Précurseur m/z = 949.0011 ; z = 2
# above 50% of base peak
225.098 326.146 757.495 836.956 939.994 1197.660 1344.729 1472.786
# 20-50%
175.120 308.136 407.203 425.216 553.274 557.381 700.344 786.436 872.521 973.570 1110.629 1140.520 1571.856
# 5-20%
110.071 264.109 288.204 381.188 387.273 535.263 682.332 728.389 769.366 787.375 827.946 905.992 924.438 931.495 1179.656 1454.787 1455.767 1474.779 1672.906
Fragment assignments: 175.12 = y1, 288.20 = y2, 387.27 = y3, 557.38 = y5, 757.50 = y7, 872.52 = y8, 973.57 = y9, 1110.63 = y10, 1197.66 = y11, 1344.73 = y12, 1472.79 = y13, 1571.86 = y14, 786.44 = y14²⁺, 1672.91 = y15, 836.96 = y15²⁺, 225.10 = b2, 326.15 = b3, 425.22 = b4, 553.27 = b5, 700.34 = b6, 787.38 = b7, 924.44 = b8, 1140.52 = b10, 1179.66 = y11-H2O, 1454.79 = y13-H2O, 1455.77 = y13-NH3, 728.39 = y13-NH3²⁺, 827.95 = y15-H2O²⁺, 308.14 = b3-H2O, 407.20 = b4-H2O, 535.26 = b5-H2O, 682.33 = b6-H2O, 769.37 = b7-H2O, 939.99 = p-H2O²⁺, 110.07 = Imm-H
What it could be:
1) SHTVQFSHTDSIGLVLR (99%)
Share of listed intensity explained: 97%
Source protein: Ubiquitin carboxyl-terminal hydrolase 11 (USP11, P51784)
Protein positions: 210-226

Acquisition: In terms of species, the sample is from Homo sapiens. Proteolytic enzyme: trypsin. Frag. method: HCD.